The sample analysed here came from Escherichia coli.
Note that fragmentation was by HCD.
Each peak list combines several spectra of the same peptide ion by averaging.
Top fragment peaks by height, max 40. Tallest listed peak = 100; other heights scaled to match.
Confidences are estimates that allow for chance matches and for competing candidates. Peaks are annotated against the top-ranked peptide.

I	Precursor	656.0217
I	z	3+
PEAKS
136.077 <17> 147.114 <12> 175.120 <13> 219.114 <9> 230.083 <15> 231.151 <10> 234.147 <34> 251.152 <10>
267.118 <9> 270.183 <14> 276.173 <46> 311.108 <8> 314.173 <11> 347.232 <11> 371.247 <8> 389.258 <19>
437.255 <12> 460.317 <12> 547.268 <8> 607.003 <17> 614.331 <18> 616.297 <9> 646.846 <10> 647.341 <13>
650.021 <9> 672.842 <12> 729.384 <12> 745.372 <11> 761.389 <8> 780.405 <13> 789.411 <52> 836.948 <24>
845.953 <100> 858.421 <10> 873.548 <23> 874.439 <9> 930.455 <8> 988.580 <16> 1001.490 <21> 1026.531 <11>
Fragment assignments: 147.114 = y1; 234.147 = y2; 347.232 = y3; 460.317 = y4; 873.548 = y8; 988.580 = y9; 789.411 = y16++; 845.953 = y17++; 607.003 = y18+++; 276.173 = b2; 389.258 = b3; 547.268 = b11++; 780.405 = y16-H2O++; 836.948 = y17-H2O++; 371.247 = b3-H2O; 745.372 = b15-NH3++; 650.021 = precursor-H2O+++
Top hit: FKLGSGHGGHN[Deamidated]GLKDIISK [probable]
Share of listed intensity explained: 61%
Residues whose order the peaks leave open: G4-H10, G12-D15